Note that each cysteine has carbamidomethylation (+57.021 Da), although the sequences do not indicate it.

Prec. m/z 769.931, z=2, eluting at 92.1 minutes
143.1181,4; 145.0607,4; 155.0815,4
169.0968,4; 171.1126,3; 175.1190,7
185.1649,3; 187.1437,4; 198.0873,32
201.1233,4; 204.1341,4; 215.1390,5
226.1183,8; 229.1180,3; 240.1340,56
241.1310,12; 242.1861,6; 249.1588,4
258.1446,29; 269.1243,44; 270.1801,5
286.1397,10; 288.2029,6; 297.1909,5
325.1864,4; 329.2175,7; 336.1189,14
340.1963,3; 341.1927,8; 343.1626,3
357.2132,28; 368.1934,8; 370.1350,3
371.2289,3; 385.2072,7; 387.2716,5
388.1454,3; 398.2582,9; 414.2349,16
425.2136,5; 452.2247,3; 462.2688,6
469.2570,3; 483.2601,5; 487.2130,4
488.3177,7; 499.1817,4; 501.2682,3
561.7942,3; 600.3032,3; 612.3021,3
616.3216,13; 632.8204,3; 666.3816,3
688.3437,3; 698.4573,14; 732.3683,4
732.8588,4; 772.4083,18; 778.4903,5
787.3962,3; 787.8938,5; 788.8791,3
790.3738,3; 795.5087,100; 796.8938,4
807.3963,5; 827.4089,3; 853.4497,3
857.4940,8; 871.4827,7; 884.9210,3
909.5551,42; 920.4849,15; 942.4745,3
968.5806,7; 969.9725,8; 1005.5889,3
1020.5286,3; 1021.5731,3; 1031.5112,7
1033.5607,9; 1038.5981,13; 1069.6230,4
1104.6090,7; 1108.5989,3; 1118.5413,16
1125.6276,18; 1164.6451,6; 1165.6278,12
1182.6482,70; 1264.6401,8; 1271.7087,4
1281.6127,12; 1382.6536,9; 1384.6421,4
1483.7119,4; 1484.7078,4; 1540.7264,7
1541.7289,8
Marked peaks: 175.1190 = y1 | 288.2029 = y2 | 387.2716 = y3 | 488.3177 = y4 | 698.4573 = y6 | 795.5087 = y7 | 398.2582 = y7(2+) | 909.5551 = y8 | 1038.5981 = y9 | 1125.6276 = y10 | 1182.6482 = y11 | 145.0607 = b1 | 258.1446 = b2 | 357.2132 = b3 | 414.2349 = b4 | 501.2682 = b5 | 1021.5731 = y9-17 | 1108.5989 = y10-17 | 1164.6451 = y11-18 | 1165.6278 = y11-17 | 240.1340 = b2-18 | 483.2601 = b5-18 | 612.3021 = b6-18 | 329.2175 = a3 | 187.1437 = LT-28 internal | 201.1233 = TV internal | 215.1390 = LT internal | 270.1801 = LVG internal | 388.1454 = GSEN internal
Best hit: (+43.01)-TLVGSENPPLTVIR
Confidence: almost certain, 99%
Next best: none
PTMs: carbamylation on the N-terminus
Formula: C67H115N19O22
Calculated mass: 1537.8464 Da
Bond coverage: 12 of 13
Source protein: Ras GTPase-activating-like protein IQGAP2 (IQGAP2, Q13576)
Measured neutral mass: 1537.847 Da

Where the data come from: Origin (species): Homo sapiens. Experimental condition: strain: NB4; material: cells; medium: RPMI-1640; method: label-free nanoLC-MS/MS, Q Exactive, Top10 HCD. Cleaved with trypsin. Fragmentation | HCD.